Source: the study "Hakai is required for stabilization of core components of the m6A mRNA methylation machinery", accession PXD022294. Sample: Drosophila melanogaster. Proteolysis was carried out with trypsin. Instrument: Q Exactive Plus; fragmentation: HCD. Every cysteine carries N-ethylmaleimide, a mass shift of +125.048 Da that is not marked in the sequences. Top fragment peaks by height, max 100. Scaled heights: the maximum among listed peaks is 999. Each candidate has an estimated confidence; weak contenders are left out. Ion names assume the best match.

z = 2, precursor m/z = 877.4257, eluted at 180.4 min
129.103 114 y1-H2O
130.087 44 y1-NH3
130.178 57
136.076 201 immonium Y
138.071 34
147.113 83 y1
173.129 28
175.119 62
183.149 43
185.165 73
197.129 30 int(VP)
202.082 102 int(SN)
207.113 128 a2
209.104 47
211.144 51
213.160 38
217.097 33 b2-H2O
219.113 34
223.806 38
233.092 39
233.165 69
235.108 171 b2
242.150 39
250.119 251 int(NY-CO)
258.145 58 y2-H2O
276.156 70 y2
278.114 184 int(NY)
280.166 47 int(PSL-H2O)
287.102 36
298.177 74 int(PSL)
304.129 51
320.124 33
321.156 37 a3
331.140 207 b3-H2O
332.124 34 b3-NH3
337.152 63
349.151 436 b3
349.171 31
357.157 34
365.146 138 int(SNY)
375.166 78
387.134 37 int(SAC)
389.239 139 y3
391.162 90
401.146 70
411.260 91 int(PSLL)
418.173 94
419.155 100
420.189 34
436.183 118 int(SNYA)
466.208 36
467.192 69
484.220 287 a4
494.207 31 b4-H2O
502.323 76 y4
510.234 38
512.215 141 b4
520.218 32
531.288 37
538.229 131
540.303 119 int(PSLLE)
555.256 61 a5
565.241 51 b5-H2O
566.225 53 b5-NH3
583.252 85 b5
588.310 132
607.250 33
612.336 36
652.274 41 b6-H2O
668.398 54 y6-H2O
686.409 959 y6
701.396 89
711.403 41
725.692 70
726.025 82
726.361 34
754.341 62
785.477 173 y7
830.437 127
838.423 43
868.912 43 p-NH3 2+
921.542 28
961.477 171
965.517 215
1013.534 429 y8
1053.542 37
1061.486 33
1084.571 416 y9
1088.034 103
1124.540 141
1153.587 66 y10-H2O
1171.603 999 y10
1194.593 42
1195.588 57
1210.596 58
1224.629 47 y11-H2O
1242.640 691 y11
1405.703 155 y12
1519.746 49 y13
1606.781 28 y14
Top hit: FSNYASACVPSLLEK - confident, 99%
Mods: only the fixed ones
Elemental formula: C79H120N18O25S
Theoretical neutral mass: 1752.8393 Da
Precursor error: -1.4 ppm
Explained intensity: 70%
Bonds covered: 13 of 14
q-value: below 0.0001